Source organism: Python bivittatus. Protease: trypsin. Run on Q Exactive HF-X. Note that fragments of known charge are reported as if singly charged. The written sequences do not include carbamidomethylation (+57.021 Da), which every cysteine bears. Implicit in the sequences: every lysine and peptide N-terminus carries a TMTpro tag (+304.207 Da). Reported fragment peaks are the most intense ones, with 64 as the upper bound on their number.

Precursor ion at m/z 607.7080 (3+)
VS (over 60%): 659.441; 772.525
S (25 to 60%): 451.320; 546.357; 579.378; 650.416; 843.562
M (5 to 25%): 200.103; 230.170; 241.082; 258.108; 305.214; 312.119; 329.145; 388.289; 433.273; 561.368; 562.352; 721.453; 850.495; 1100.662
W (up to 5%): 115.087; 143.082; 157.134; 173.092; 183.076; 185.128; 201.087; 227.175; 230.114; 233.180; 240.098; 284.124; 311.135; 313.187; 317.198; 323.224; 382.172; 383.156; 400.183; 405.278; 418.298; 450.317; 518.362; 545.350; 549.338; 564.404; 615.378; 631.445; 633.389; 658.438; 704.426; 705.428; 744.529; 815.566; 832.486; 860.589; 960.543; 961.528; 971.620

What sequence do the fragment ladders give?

The precursor ion (m/z 607.7080, charge 3+) has a neutral mass of 1820.102 Da.

The y series goes from the C-terminus, and its starting value is water plus a proton (19.018):
y1 451.320: +432.302 = K(+304.21)
y2 579.378: +128.058 = Q
y3 650.416: +71.038 = A
y4 721.453: +71.037 = A
y5 850.495: +129.042 = E
Between the last y ion and the whole peptide (MH+): 970.61 = residues left unassigned

Reading from the N-terminal end, the b series starts at a proton (1.007):
b1 433.273: +432.266 = Q with the terminal +304.21
b2 546.357: +113.084 = L/I
b3 659.441: +113.084 = L/I
b4 772.525: +113.084 = L/I
b5 843.562: +71.037 = A
b6 971.620: +128.058 = Q
b7 1100.662: +129.042 = E

The assignment is QILLAQEAAQK, and calculation gives its mass as 1820.102 Da. The steps do not tell L from I, so the letters chosen there are not shown by the ladders.

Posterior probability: 99%
Fragment annotation: 659.441 = b3, 772.525 = b4, 546.357 = b2, 451.320 = y1, 843.562 = b5, 579.378 = y2, 650.416 = y3, 433.273 = b1, 562.352 = y2-NH3, 721.453 = y4, 200.103 = int AQ, 258.108 = int QE, 1100.662 = b7, 329.145 = int AQE, 561.368 = y2-H2O, 305.214 = intact tag, 850.495 = y5, 971.620 = b6, 183.076 = int EA-H2O, 631.445 = a3, 185.128 = int LA, 518.362 = a2, 313.187 = int LAQ, 240.098 = int QE-H2O, 744.529 = a4, 230.114 = int QE-CO, 405.278 = a1, 311.135 = int AQE-H2O, 201.087 = int EA, 143.082 = int AA, 157.134 = int LA-CO, 633.389 = y3-NH3, 960.543 = y6-H2O, 704.426 = y4-NH3, 832.486 = y5-H2O, 400.183 = int AQEA, 961.528 = y6-NH3, 227.175 = int IL, 317.198 = y3-NH3^2+, 815.566 = a5, 115.087 = int AA-CO, 173.092 = int EA-CO